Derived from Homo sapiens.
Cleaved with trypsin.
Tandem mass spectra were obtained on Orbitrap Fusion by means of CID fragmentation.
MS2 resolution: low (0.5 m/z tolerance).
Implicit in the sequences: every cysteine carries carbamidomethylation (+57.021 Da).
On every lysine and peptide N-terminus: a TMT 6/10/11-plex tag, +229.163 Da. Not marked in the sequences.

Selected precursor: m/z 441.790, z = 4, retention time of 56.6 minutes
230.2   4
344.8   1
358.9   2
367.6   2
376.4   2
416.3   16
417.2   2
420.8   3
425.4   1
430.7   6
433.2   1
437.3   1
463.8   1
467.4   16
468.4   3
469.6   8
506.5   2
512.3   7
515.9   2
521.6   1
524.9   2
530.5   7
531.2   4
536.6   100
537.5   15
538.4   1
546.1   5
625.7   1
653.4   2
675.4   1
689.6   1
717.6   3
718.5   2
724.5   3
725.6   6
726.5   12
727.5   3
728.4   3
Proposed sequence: EKDTVKK (very strong)
Mods: only the fixed ones
Molecular formula: C68[13C]16H146N14[15N]4O21
Calculated monoisotopic mass: 1763.1328 Da
Matched intensity: 6%
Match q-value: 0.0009
Measured neutral mass: 1763.131 Da
Order not shown by the fragments: E1-D3, T4-K7
Peak labels: 416.3 (b3++)